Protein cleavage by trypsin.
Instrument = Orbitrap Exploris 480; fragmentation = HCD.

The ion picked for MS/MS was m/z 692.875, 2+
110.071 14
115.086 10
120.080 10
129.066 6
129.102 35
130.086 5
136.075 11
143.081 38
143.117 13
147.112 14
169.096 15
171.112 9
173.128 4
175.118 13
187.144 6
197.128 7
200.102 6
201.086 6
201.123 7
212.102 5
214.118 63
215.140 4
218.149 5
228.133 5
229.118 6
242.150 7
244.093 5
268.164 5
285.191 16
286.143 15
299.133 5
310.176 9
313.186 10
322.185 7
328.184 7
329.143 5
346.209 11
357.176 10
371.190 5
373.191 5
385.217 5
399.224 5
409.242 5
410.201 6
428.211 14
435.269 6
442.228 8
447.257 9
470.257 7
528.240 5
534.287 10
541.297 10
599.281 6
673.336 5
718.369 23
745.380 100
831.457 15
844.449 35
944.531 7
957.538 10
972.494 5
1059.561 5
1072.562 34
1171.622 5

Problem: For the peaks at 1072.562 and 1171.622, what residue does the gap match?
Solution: It works out to 99.060, which fits valine (V) (residue mass 99.068).

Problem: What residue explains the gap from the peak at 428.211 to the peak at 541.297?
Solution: The interval measures 113.086 and matches leucine or isoleucine (L/I), residue mass 113.084.

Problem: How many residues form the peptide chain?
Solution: Number of residues: 15.

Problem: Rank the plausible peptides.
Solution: AAAVN(+0.98)IVPNSTGAAK
Estimated probability: 0.99

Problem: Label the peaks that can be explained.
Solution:
  115.09 a2
  129.07 internal GA
  129.10 y1-H2O
  130.09 y1-NH3
  143.08 b2
  143.12 internal AV-CO
  147.11 y1
  171.11 internal AV
  197.13 internal VP
  200.10 internal GAA
  201.12 y2-NH3
  212.10 internal PN
  214.12 b3
  218.15 y2
  229.12 internal N(+0.98)I
  242.15 internal AAV
  285.19 a4
  299.13 internal PNS
  313.19 b4
  328.18 internal VN(+0.98)I
  346.21 y4
  357.18 internal AAVN(+0.98)
  373.19 y8²⁺
  399.22 internal AVN(+0.98)I
  410.20 b5-H2O
  428.21 b5
  447.26 y5
  528.24 internal PNSTGA
  534.29 y6
  541.30 b6
  745.38 y8
  844.45 y9
  957.54 y10
  1072.56 y11
  1171.62 y12

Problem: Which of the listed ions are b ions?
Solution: b2, b3, b4, b5 and b6.

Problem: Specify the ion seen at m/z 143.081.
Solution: The ion at m/z 143.081 is b2, corresponding to the first 2 residues (AA), charge 1+.

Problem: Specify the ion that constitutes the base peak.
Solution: The ion y8 gives the peak at m/z 745.380; it corresponds to the last 8 residues (PNSTGAAK), charge 1+.